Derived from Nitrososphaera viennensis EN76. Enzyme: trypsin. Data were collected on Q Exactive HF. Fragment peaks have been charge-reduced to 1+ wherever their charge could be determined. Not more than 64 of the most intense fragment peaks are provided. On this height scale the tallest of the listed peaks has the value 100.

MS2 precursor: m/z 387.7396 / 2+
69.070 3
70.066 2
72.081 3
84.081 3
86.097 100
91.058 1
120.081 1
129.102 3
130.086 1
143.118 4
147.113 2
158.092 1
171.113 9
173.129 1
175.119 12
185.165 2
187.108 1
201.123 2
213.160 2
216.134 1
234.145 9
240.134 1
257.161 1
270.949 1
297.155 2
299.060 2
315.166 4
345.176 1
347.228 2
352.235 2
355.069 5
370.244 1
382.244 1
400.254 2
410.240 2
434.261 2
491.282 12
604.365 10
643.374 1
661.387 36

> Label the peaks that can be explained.
147.11 (y1 +K), 234.15 (y2 +S), 347.23 (y3 +I), 434.26 (y4 +S), 491.28 (y5 +G), 604.37 (y6 +L), 661.39 (y7 +G), 171.11 (b2 +IG), 129.10 (y1-H2O), 130.09 (y1-NH3), 216.13 (y2-H2O), 643.37 (y7-H2O), 410.24 (b5-H2O), 143.12 (a2), 173.13 (int(SI-CO)), 201.12 (int(SI)), 315.17 (int(GLGS)), 345.18 (int(GSIS)), 84.08 (imm. K-NH3), 86.10 (imm. L/I)

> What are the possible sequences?
IGLGSISK
Confidence: high
Runners-up: none found

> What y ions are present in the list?
y1, y2, y3, y4, y5, y6 and y7.